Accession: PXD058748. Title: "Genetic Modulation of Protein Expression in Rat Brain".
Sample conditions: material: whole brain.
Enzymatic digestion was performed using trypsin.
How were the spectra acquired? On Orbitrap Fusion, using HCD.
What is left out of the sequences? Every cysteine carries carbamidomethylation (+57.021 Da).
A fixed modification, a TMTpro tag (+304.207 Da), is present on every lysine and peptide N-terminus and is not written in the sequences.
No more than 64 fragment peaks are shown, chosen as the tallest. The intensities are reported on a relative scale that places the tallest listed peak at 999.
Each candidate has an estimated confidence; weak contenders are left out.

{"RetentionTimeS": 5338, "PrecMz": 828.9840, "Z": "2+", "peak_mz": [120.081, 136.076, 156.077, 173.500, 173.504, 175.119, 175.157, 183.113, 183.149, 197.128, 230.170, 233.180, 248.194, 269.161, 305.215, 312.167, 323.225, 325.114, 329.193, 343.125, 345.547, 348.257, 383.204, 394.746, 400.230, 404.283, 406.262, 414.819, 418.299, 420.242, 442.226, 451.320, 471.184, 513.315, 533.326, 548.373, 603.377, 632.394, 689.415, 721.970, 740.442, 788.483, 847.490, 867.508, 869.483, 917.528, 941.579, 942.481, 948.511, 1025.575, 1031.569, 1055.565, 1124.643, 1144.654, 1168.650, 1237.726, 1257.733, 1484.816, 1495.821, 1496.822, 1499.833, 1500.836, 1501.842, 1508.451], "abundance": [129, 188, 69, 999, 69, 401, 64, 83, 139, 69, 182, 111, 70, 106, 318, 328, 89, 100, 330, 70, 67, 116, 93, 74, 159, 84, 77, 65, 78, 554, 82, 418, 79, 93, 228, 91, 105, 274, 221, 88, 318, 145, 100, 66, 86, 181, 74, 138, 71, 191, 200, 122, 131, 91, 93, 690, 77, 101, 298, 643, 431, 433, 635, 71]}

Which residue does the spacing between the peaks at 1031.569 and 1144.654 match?
The spacing comes out at 113.085. That corresponds to leucine or isoleucine (L/I), residue mass 113.084.

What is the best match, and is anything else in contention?
DLVGVENLIAPGR (high, 99%)

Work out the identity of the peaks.
y(1) = 175.119; y(3) = 329.193; y(4) = 400.230; y(5) = 513.315; y(7) = 740.442; y(8) = 869.483; y(10) = 1025.575; y(11) = 1124.643; y(12) = 1237.726; b(1) = 420.242; b(2) = 533.326; b(3) = 632.394; b(4) = 689.415; b(5) = 788.483; b(6) = 917.528; b(7) = 1031.569; b(8) = 1144.654; b(9) = 1257.733; y(3)-NH3 = 312.167; y(4)-NH3 = 383.204; cleaved tag = 305.215

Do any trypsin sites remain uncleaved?
No missed cleavages.

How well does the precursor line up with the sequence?
From the calculated m/z, 828.9838, an error of +0.2 ppm follows.

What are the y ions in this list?
y1, y3, y4, y5, y7, y8, y10, y11 and y12.